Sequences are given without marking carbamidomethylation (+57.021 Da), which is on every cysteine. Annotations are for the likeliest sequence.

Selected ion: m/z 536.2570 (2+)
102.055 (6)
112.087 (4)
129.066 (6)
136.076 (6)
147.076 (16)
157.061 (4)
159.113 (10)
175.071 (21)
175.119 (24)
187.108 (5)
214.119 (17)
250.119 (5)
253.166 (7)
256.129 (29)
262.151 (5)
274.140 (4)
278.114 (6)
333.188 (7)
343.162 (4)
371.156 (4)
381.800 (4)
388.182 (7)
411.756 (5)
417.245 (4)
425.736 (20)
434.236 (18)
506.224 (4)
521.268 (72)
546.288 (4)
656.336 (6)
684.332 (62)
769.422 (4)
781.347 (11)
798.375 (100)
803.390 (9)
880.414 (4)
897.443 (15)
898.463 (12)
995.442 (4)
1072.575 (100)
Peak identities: 175.119 is y1 +R, 262.151 is y2 +S, 333.188 is y3 +A, 434.236 is y4 +T, 521.268 is y5 +S, 684.332 is y6 +Y, 798.375 is y7 +N, 897.443 is y8 +V, 175.071 is b2 +SS, 274.140 is b3 +V, 388.182 is b4 +N, 781.347 is y7-NH3, 880.414 is y8-NH3, 157.061 is b2-H2O, 256.129 is b3-H2O, 371.156 is b4-NH3, 147.076 is a2, 159.113 is internal SV-CO, 187.108 is internal SV, 214.119 is internal VN, 250.119 is internal NY-CO, 278.114 is internal NY, 112.087 is immonium R-NH3, 136.076 is immonium Y
Match: SSVNYSTASR - very strong
Precursor error: +0.2 ppm
Cleavages seen: 8 of 9
Residues the ladder does not order: none

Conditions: Sample source (organism): Nicotiana benthamiana. Sample conditions: material: leaf; extract: streptavidin-enriched biotinylated proteins; treatment: biotin labelling; method: Q Exactive HF, top7; pooled peak list. Digested with trypsin. The peak lists were processed by MaxQuant, which moves fragments of known charge to their 1+ m/z.